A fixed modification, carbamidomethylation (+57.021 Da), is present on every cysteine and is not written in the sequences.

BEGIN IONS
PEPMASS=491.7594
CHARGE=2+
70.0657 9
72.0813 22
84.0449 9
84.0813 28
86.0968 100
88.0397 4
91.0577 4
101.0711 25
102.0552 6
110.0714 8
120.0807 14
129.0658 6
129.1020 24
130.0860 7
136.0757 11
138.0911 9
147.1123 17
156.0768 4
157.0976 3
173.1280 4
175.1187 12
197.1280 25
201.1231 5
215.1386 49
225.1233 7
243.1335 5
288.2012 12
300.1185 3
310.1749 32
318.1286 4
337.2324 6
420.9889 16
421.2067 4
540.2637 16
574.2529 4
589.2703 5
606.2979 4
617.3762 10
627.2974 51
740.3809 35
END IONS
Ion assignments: 147.1123 -> y1 +K, 310.1749 -> y2 +Y, 540.2637 -> y4 +TE, 627.2974 -> y5 +S, 740.3809 -> y6 +L, 243.1335 -> b2 +EI, 129.1020 -> y1-H2O, 130.0860 -> y1-NH3, 421.2067 -> y3-H2O, 225.1233 -> b2-H2O, 102.0552 -> a1, 215.1386 -> a2, 173.1280 -> internal-LS-CO, 201.1231 -> internal-LS, 300.1185 -> internal-STE-H2O, 318.1286 -> internal-STE, 84.0449 -> immonium E-H2O, 84.0813 -> immonium K-NH3, 86.0968 -> immonium L/I, 136.0757 -> immonium Y
Proposed peptide: EILSTEYK, high, 99%
Calculated mass: 981.5019 Da
Error: +2.4 ppm
Matched intensity: 68%
Bonds covered: 5 of 7
Residues the ladder does not order: E1-I2, T5-E6

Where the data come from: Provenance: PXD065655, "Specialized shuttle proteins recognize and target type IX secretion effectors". The sample derives from Flavobacterium johnsoniae. Sample details: strain: CJ1827 (streptomycin-resistant derivative of ATCC 17061); material: cell lysate; medium: Casitone Yeast Extract (CYE); extract: anti-GFP co-immunoprecipitation after DSSO cross-linking. The peptides come from proteins digested with trypsin. Instrument used: Q Exactive Plus. Multiply charged fragments may be listed at their singly charged m/z, since the data were charge-deconvoluted.